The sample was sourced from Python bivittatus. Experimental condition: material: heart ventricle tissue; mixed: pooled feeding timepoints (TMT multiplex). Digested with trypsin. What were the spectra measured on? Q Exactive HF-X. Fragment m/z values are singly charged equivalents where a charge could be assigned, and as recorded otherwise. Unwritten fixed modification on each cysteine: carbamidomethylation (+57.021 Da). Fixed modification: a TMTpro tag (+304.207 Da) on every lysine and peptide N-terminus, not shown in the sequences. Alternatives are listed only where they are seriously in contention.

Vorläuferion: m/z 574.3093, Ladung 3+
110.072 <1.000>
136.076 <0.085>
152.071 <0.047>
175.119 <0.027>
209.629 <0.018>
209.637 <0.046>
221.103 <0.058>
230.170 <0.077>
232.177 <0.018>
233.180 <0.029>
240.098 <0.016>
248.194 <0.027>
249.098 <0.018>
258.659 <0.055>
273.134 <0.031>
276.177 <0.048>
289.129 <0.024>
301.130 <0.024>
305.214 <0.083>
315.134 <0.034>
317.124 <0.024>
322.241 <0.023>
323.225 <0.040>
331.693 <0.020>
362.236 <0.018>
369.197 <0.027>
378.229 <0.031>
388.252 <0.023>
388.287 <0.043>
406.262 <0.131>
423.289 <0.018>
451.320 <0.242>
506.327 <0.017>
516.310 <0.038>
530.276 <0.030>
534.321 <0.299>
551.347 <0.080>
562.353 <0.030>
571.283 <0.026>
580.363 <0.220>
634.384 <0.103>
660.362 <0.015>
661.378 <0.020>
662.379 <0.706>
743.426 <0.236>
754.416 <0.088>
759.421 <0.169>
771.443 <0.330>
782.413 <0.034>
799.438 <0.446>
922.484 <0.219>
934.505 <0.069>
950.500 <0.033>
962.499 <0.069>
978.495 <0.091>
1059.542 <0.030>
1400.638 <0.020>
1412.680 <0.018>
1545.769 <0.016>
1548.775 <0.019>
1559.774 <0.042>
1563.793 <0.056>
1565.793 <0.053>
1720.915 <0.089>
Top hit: no confident match
Neutral mass: 1719.906 Da